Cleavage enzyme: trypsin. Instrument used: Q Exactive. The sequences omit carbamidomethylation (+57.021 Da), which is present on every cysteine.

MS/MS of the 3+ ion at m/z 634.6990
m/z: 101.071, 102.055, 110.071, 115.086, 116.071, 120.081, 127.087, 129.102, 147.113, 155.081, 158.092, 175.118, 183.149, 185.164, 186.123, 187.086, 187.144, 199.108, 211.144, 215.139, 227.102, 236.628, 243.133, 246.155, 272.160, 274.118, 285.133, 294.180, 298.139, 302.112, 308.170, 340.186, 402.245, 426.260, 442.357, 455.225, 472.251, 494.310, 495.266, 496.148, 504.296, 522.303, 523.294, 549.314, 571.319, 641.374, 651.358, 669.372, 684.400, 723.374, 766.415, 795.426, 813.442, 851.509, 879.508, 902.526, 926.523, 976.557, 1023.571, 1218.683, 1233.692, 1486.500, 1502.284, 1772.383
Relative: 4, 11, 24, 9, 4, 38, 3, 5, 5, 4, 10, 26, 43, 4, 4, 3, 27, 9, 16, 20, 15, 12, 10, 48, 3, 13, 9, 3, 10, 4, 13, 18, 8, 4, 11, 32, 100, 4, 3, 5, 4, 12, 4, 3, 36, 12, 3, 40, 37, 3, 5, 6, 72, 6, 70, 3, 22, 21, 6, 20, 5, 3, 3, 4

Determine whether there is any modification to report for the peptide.
None to report.

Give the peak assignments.
y1 at 175.118, y2 at 246.155, y4 at 472.251, y4²⁺ at 236.628, y5 at 571.319, y6 at 684.400, y7 at 813.442, y8 at 926.523, y9 at 1023.571, b2 at 215.139, b3 at 272.160, b5 at 522.303, b6 at 669.372, b7 at 766.415, b8 at 879.508, b9 at 976.557, b11 at 1218.683, y1-NH3 at 158.092, y4-NH3 at 455.225, y7-H2O at 795.426, b5-H2O at 504.296, b6-H2O at 651.358, a2 at 187.144, a5 at 494.310, a6 at 641.374, a8 at 851.509, int. PL-CO at 183.149, int. PE-CO at 199.108, int. PL at 211.144, int. PE at 227.102, int. IE at 243.133, int. HF at 285.133, int. PEA at 298.139, int. GIH at 308.170, int. PIE at 340.186, int. IHFP at 495.266, immonium E at 102.055, immonium H at 110.071, immonium F at 120.081

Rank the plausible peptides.
#1 TLGIHFPLPIEIVPEAR: firm